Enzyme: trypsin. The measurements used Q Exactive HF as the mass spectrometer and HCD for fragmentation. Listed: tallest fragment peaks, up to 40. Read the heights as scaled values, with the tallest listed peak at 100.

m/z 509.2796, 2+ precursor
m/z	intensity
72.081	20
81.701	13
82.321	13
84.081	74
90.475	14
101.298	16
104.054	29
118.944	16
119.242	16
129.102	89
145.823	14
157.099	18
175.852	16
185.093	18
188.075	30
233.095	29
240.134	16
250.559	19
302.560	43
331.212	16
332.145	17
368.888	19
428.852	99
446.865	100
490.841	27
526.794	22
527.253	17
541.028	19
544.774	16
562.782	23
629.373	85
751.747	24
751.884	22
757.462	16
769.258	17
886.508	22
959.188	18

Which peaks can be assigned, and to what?
331.212 -> y3, 629.373 -> y6, 757.462 -> y7, 886.508 -> y8, 233.095 -> a2, 72.081 -> immonium V, 84.081 -> immonium K-NH3, 104.054 -> immonium M

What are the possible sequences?
MEKGQIVGR
Reliability: almost certain, 98%

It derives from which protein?
Alcohol dehydrogenase 1 (ADH1, P00330), residues 333 to 341.

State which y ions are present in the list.
y3, y6, y7 and y8.

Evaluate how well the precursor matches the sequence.
Theoretical m/z 509.2791; mass error +0.9 ppm.